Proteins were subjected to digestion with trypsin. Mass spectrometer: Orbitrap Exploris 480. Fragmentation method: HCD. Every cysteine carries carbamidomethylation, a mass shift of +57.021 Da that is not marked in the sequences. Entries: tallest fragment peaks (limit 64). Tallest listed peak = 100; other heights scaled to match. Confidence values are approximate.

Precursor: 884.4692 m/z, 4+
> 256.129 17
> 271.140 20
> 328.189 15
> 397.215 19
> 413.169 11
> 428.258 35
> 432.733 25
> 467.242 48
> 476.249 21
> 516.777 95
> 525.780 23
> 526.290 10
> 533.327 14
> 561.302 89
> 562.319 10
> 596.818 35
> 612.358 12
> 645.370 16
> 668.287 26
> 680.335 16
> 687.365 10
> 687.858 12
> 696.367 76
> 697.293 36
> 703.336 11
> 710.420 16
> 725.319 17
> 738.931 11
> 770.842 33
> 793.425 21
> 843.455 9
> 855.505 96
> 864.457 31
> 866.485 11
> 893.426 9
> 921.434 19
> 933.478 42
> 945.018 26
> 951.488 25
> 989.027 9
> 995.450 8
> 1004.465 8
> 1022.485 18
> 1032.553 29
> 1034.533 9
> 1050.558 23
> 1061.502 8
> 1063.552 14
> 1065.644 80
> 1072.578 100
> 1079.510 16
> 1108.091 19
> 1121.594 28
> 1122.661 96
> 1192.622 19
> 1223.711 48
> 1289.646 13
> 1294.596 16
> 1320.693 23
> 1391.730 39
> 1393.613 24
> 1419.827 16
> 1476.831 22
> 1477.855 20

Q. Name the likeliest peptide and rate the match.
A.
1. HQTIAELASVAAQAPASPDAEGPVTGPLPLTQIQR (prob. 99%)

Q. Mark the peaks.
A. 1072.578 (y21 2+) | 1122.661 (y10) | 855.505 (y7) | 516.777 (b10-H2O 2+) | 561.302 (b11 2+) | 1065.644 (y9) | 696.367 (b14 2+) | 1223.711 (y11) | 467.242 (b9-H2O 2+) | 933.478 (b9-H2O) | 1391.730 (b14) | 596.818 (b12 2+) | 428.258 (y7 2+) | 864.457 (b8) | 1032.553 (b10-H2O) | 1121.594 (b11) | 945.018 (y18 2+) | 432.733 (b8 2+) | 951.488 (b9) | 525.780 (b10 2+) | 1320.693 (b13) | 1050.558 (b10) | 793.425 (b7) | 476.249 (b9 2+) | 271.140 (int(AAQ)) | 1192.622 (b12) | 397.215 (b7 2+) | 1108.091 (y22 2+) | 256.129 (int(PAS)) | 645.370 (y5) | 680.335 (b6) | 1419.827 (y13) | 710.420 (y13 2+) | 533.327 (y9 2+) | 1063.552 (y21-H2O 2+) | 612.358 (y11 2+) | 687.858 (b14-NH3 2+) | 738.931 (y14 2+) | 413.169 (int(PDAE)) | 687.365 (b14-H2O 2+)